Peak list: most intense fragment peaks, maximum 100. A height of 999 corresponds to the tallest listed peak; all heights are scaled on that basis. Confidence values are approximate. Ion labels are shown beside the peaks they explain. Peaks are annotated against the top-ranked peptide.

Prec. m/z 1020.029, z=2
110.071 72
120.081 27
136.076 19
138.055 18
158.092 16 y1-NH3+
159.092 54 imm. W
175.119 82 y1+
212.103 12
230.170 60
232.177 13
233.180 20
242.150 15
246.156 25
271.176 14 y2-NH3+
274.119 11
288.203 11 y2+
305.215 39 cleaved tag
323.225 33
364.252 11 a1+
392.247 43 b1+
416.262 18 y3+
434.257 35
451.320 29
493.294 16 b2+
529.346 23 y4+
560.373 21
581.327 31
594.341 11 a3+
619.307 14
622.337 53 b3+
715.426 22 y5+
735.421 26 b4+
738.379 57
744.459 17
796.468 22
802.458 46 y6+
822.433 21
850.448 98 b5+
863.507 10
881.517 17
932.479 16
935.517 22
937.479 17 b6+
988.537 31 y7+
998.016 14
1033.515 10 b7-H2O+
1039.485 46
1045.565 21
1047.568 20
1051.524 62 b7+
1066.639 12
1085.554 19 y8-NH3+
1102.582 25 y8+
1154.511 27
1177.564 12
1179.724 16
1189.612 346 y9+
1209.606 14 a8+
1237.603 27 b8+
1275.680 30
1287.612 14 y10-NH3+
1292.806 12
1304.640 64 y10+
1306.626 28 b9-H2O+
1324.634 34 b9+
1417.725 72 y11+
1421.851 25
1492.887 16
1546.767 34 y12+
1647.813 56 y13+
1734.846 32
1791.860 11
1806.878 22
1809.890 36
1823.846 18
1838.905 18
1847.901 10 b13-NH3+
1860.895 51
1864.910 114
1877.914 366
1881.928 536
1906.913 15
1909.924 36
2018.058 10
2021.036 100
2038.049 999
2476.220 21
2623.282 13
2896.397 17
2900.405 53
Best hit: [TMTpro]-STELDSNWSWLQLR - 99%
Matched intensity: 30%
Bond coverage: 13 of 13
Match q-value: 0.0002
From protein: ADP-ribosylation factor GTPase-activating protein 2 (Arfgap2, Q3MID3)
Location: 65-78
Organism: Rattus norvegicus
Neutral mass: 2038.043 Da
Residues whose order the peaks leave open: none

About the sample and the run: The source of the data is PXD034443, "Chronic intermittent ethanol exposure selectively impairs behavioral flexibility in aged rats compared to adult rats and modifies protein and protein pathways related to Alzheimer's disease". The biological source of the sample is Rattus norvegicus. Experimental condition: material: hippocampus; time: young adult (8 weeks old at start); tmt mix: ethanol gavage and water gavage rats; fraction: 6. The protein sample was treated with trypsin for digestion. The instrument was Q Exactive HF.